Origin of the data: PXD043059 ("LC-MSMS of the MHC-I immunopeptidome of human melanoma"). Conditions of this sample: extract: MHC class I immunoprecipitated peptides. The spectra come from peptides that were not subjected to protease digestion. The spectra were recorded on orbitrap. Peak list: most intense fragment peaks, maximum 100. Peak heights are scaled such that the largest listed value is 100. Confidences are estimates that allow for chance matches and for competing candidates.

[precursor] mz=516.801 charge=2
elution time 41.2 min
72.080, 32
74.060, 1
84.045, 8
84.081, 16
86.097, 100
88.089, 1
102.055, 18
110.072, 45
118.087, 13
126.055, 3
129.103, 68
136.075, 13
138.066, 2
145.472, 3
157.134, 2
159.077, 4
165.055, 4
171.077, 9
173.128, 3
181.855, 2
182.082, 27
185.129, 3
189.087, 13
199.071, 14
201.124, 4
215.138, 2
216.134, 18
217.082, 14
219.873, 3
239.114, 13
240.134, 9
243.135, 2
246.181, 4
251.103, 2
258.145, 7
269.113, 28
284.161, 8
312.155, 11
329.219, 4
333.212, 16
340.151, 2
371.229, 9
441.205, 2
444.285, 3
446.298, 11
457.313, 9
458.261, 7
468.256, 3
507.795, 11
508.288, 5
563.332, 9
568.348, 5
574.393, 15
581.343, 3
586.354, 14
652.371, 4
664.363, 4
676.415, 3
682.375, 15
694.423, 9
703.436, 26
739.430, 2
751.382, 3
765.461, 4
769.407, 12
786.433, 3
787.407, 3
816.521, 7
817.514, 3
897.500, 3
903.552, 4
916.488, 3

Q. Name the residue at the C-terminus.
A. Valine [V].

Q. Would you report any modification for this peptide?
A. No modifications to list.

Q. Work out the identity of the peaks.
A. Imm-L/I (86.097) | Imm-V (72.080) | y6 (703.436) | int(SK) (216.134) | a1 (102.055) | y3 (333.212) | Imm-K-NH3 (84.081) | b6-H2O (682.375) | y5 (574.393) | b2 (217.082) | b2-H2O (199.071) | a2 (189.087) | y1 (118.087) | b7-H2O (769.407) | parent-H2O^2+ (507.795) | y4 (446.298) | b3-H2O (312.155) | int(EK-H2O) (240.134) | int(IEK) (371.229) | int(KISK) (457.313) | Imm-E-H2O (84.045) | y7 (816.521) | int(EK) (258.145) | b8^2+ (458.261) | parent-NH3^2+ (508.288) | int(SI) (201.124) | int(KIS) (329.219) | y2 (246.181) | y8 (903.552) | int(SI-CO) (173.128) | b8-H2O (897.500) | int(IE) (243.135) | y4-NH3^2+ (215.138)

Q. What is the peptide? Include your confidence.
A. ESIEKISKV [very strong]

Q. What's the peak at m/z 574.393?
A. What appears at m/z 574.393 is y5, namely the last 5 residues (KISKV), charge 1+.

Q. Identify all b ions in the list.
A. b2 and b8.

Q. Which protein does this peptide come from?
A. ER degradation-enhancing alpha-mannosidase-like protein 2 (EDEM2, Q9BV94), residues 398 to 406.

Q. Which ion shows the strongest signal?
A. The signal at m/z 86.097 corresponds to Imm-L/I, namely the immonium ion of leucine or isoleucine.